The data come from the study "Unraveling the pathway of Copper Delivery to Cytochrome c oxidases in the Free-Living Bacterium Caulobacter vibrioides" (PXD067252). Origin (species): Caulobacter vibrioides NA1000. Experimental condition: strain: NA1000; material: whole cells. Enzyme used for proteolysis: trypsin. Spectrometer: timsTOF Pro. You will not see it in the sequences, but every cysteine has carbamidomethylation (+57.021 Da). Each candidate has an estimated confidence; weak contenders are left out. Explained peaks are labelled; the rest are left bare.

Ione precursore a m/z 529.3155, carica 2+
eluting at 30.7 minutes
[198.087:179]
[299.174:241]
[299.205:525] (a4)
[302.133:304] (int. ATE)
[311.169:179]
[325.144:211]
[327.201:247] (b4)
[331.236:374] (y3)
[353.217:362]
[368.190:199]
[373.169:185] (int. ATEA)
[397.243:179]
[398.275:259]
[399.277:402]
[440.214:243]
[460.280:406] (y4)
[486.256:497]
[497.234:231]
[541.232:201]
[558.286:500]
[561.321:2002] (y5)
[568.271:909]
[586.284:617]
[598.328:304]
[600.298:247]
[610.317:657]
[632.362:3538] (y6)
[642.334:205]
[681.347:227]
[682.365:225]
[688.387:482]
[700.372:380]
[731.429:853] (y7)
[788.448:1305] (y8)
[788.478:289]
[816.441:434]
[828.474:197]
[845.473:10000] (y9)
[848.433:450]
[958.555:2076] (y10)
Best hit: VLGGVATEALK
Chance of being right: 99%
Mods: none | Error: -1.4 ppm | Bonds covered: 8 of 10 | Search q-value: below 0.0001 | Protein: histidine kinase (CCNA_01814, A0A0H3C7H1) | Location: 7-17 | Stretches of unproven order: A9-K11